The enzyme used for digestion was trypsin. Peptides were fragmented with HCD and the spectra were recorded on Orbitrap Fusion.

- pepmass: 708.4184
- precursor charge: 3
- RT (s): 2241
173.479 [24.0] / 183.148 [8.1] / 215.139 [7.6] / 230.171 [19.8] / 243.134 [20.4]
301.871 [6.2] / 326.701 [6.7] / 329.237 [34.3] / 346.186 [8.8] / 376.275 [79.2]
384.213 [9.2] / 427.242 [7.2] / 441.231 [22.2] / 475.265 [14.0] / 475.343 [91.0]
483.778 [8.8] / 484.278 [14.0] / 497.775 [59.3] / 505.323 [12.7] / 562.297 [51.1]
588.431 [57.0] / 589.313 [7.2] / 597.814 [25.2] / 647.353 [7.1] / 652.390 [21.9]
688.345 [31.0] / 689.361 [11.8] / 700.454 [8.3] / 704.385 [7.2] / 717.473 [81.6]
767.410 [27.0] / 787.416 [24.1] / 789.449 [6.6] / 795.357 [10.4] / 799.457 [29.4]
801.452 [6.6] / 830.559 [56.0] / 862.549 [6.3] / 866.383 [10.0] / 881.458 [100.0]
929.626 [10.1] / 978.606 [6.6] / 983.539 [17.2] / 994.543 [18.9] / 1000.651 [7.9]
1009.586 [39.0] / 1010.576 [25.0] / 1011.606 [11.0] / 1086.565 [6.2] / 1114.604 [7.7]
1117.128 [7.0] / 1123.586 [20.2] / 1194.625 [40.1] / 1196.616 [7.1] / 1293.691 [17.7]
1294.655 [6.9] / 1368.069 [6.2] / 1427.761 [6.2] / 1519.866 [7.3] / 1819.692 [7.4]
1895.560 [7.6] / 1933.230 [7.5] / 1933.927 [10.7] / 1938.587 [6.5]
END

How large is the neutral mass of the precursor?
M = (m/z − 1.00728) × 3 = 2122.233 Da.

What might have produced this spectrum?
- (+229.16)-VPPEDNIEAVLEIVK(+229.16) | confident, 99%

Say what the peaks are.
mz,ion
881.458,b6
475.343,y2
717.473,y4
376.275,y1
588.431,y3
830.559,y5
1194.625,b9
329.237,b1
767.410,b5
652.390,b4
243.134,int(IE)
1123.586,b8
230.171,whole tag
994.543,b7
1293.691,b10
929.626,y6
700.454,y4-17
1000.651,y7
215.139,int(IE-28)

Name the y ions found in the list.
y1, y2, y3, y4, y5, y6 and y7.

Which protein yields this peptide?
MI domain-containing protein (CHLRE_12g529950v5, A0A2K3D4R1), residues 235 to 249.

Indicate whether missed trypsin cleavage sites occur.
None present.